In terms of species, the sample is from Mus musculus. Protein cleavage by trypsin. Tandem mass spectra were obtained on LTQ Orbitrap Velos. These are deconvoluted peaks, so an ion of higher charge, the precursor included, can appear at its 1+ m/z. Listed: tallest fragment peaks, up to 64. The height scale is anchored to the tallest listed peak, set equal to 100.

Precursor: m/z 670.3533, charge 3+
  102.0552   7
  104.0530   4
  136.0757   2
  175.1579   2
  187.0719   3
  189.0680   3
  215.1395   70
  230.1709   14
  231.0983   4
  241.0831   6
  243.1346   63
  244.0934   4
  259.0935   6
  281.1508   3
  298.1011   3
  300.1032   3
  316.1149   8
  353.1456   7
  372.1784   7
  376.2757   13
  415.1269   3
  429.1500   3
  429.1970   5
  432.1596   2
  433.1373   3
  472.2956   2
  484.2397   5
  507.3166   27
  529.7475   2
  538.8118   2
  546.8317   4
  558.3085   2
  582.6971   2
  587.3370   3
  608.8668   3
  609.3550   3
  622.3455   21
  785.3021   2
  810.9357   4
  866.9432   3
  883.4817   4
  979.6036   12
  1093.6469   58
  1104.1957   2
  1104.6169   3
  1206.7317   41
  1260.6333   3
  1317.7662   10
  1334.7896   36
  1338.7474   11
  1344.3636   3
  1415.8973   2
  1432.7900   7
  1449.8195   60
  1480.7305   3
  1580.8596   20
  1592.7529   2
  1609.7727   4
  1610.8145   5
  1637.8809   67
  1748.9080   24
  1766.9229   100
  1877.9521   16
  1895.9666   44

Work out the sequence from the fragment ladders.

Precursor m/z = 670.3533, charge = 3+, neutral mass = 2008.038 Da.

y fragments, read from the C-terminus, starting with one water and one proton (19.018):
y1 376.2757: +357.2579 = K(+229.16)
y2 507.3166: +131.0409 = M
y3 622.3455: +115.0289 = D
y4 979.6036: +357.2581 = K(+229.16)
y5 1093.6469: +114.0433 = N
y6 1206.7317: +113.0848 = L/I
y7 1334.7896: +128.0579 = Q
y8 1449.8195: +115.0299 = D
y9 1580.8596: +131.0401 = M
y10 1637.8809: +57.0213 = G
y11 1766.9229: +129.0420 = E
y12 1895.9666: +129.0437 = E
Step from the last y ion to MH+: 113.08 = L/I

Start at 1.007 (a proton) and follow the b series from the N-terminus:
b2 243.1346: +242.1273 = tentatively E + L/I, order unknown
b3 372.1784: +129.0438 = E
b4 429.1970: +57.0186 = G

The matching peptide is IEEGMDQINK[+229.1629]DMK[+229.1629]; 2008.037 Da is its calculated mass. The mass differences alone cannot distinguish L from I.

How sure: near certain, 99%
Fragment ions: 102.0552 = imm(E) | 104.0530 = imm(M) | 187.0719 = int(EG) | 189.0680 = int(GM) | 215.1395 = a2 | 230.1709 = whole tag | 231.0983 = int(EE-CO) | 241.0831 = int(EE-H2O) | 243.1346 = b2 | 244.0934 = int(DQ) | 259.0935 = int(EE) | 316.1149 = int(EEG) | 372.1784 = b3 | 376.2757 = y1 | 429.1970 = b4 | 433.1373 = int(EGMD) | 507.3166 = y2 | 538.8118 = y5-NH3 2+ | 587.3370 = int(NK[+229.1629]D) | 622.3455 = y3 | 810.9357 = y10-NH3 2+ | 979.6036 = y4 | 1093.6469 = y5 | 1206.7317 = y6 | 1317.7662 = y7-NH3 | 1334.7896 = y7 | 1432.7900 = y8-NH3 | 1449.8195 = y8 | 1580.8596 = y9 | 1637.8809 = y10 | 1748.9080 = y11-H2O | 1766.9229 = y11 | 1877.9521 = y12-H2O | 1895.9666 = y12